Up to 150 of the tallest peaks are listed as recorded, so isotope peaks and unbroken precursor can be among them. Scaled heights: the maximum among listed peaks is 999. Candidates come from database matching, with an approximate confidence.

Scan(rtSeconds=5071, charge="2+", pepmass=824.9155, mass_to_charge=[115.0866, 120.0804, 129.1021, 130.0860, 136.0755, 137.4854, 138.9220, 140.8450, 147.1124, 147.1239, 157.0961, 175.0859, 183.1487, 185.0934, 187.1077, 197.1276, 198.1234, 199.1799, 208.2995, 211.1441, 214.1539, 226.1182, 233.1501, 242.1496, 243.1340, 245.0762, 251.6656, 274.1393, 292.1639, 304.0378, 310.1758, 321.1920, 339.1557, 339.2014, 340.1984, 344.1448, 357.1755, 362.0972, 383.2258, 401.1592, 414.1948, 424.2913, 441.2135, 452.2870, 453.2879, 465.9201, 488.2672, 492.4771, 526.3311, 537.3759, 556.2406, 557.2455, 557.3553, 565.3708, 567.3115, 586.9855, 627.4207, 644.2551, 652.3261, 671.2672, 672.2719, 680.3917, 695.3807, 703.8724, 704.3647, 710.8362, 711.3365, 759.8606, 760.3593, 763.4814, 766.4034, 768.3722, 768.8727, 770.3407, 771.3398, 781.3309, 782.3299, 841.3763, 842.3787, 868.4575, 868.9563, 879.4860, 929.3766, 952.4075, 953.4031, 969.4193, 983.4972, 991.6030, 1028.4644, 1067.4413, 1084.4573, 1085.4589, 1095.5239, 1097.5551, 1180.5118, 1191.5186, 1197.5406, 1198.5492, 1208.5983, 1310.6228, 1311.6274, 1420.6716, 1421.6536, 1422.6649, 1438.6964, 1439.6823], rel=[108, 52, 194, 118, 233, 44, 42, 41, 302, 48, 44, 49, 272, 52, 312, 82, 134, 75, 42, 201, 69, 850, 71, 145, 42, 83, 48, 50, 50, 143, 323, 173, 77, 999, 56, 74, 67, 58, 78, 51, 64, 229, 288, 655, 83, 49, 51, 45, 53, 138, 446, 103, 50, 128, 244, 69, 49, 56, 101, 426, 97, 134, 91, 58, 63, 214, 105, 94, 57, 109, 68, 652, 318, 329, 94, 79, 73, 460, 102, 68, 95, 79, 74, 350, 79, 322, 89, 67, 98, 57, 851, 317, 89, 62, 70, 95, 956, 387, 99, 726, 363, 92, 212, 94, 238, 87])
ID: LPQLLDQAVDDMYK
How sure: near certain
Chemical formula: C73H117N17O24S
Matched intensity: 80%
Bond coverage: 13 of 13
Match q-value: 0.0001
Precursor neutral mass: 1647.816 Da
Residues the ladder does not order: none
Peak annotations: 129.1021 (y1-H2O), 130.0860 (y1-NH3), 136.0755 (imm. Y), 147.1124 (y1), 183.1487 (a2), 198.1234 (internal-PQ-CO), 211.1441 (b2), 214.1539 (internal-QL-CO), 226.1182 (internal-PQ), 242.1496 (internal-QL), 292.1639 (y2-H2O), 310.1758 (y2), 321.1920 (b3-H2O), 339.2014 (b3), 357.1755 (internal-LDQ), 362.0972 (internal-DDM), 414.1948 (internal-DQAV), 424.2913 (a4), 441.2135 (y3), 452.2870 (b4), 453.2879 (b4 isotope), 537.3759 (a5), 556.2406 (y4), 557.2455 (y4 isotope), 565.3708 (b5), 567.3115 (internal-PQLLD), 671.2672 (y5), 672.2719 (y5 isotope), 680.3917 (b6), 710.8362 (y12-H2O^2), 711.3365 (y12-H2O^2 isotope), 759.8606 (y13-NH3^2), 760.3593 (y13-NH3^2 isotope), 768.3722 (y13^2), 768.8727 (y13^2 isotope), 770.3407 (y6), 771.3398 (y6 isotope), 841.3763 (y7), 842.3787 (y7 isotope), 879.4860 (b8), 952.4075 (y8-NH3), 953.4031 (y8-NH3 isotope), 969.4193 (y8), 1067.4413 (y9-NH3), 1084.4573 (y9), 1085.4589 (y9 isotope), 1180.5118 (y10-NH3), 1197.5406 (y10), 1198.5492 (y10 isotope), 1208.5983 (b11), 1310.6228 (y11), 1311.6274 (y11 isotope), 1420.6716 (y12-H2O), 1421.6536 (y12-NH3), 1422.6649 (y12-NH3 isotope), 1438.6964 (y12)

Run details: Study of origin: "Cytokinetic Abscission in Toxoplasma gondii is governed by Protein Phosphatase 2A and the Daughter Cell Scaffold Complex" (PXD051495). The sample was prepared from Toxoplasma gondii. Proteins were subjected to digestion with trypsin. These spectra were measured on Q Exactive HF.